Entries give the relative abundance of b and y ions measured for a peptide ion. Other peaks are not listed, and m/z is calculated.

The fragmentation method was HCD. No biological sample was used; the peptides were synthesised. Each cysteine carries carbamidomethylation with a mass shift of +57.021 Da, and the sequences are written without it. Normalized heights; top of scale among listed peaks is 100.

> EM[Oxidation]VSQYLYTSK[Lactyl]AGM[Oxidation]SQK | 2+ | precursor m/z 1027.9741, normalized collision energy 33
147.11 18 y1
275.17 10 y2
277.09 100 b2
362.20 36 y3
376.15 32 b3
509.24 10 y4
566.26 71 y5
591.24 10 b5
637.30 68 y6
651.32 9 y11^2+
837.41 25 y7
867.39 11 b7
924.45 45 y8
1025.49 64 y9
1188.56 75 y10
1301.64 34 y11
1464.70 20 y12

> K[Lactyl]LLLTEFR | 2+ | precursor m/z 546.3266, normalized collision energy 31
175.12 14 y1
314.21 39 b2
322.19 20 y2
333.18 1 y5^2+
427.29 27 b3
451.23 4 y3
540.38 2 b4
552.28 25 y4
665.36 46 y5
778.45 100 y6
891.53 20 y7

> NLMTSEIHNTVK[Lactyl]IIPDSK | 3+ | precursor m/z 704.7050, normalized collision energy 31
147.11 20 y1
228.13 45 b2
234.14 58 y2
349.17 6 y3
359.17 19 b3
436.76 1 y7^2+
446.22 100 y4
486.29 2 y8^2+
547.25 3 b5
559.31 9 y5
662.37 5 y11^2+
672.39 17 y6
718.91 3 y12^2+
720.86 4 b12^2+
783.43 1 y13^2+
826.95 2 y14^2+
833.95 1 b14^2+
872.51 11 y7
877.47 11 y15^2+
939.99 1 b16^2+
942.99 16 y16^2+
971.58 2 y8
983.50 5 b17^2+
1072.62 2 y9
1186.67 8 y10
1240.60 2 b11
1323.73 2 y11
1565.85 1 y13
1652.89 1 y14

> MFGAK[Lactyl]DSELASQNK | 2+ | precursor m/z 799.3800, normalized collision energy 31
147.11 87 y1
261.16 39 y2
279.12 57 b2
336.14 95 b3
389.21 26 y3
407.17 35 b4
476.25 95 y4
547.28 58 y5
596.30 7 y10^2+
607.29 13 b5
631.81 3 y11^2+
660.37 32 y6
669.31 3 b12^2+
722.32 11 b6
733.86 6 y13^2+
789.41 24 y7
876.44 46 y8
938.39 7 b8
991.47 100 y9
1051.48 6 b9
1122.51 2 b10
1191.59 26 y10
1209.55 6 b11
1262.62 17 y11
1319.64 63 y12
1337.60 1 b12
1451.65 2 b13
1466.71 14 y13

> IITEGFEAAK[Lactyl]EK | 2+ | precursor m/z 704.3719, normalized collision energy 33
147.11 21 y1
227.18 25 b2
276.16 5 y2
328.22 5 b3
476.27 18 y3
547.31 15 y4
618.35 22 y5
661.36 100 b6
747.39 16 y6
894.46 11 y7
951.48 46 y8
1080.52 18 y9
1181.57 64 y10
1294.65 4 y11

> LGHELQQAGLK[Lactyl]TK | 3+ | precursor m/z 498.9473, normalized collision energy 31
147.11 10 y1
171.11 5 b2
219.11 1 b4^2+
224.64 1 y3^2+
248.16 22 y2
275.65 4 b5^2+
281.18 6 y4^2+
308.17 14 b3
309.69 2 y5^2+
339.68 28 b6^2+
345.21 4 y6^2+
403.71 13 b7^2+
437.21 23 b4
439.23 5 b8^2+
448.28 44 y3
467.74 2 b9^2+
473.27 2 y8^2+
524.28 1 b10^2+
550.30 20 b5
561.36 17 y4
618.38 100 y5
674.86 2 b12^2+
678.36 34 b6
689.42 48 y6
806.42 10 b7
817.48 12 y7
877.45 2 b8
934.47 3 b9
1047.56 1 b10
1058.62 1 y9
1187.66 1 y10

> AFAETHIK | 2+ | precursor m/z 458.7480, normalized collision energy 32
147.11 12 y1
219.11 52 b2
260.20 11 y2
290.15 9 b3
329.15 1 b6^2+
349.70 7 y6^2+
397.26 9 y3
419.19 1 b4
423.23 16 y7^2+
498.30 20 y4
627.35 21 y5
657.30 2 b6
698.38 100 y6
770.38 1 b7
845.45 8 y7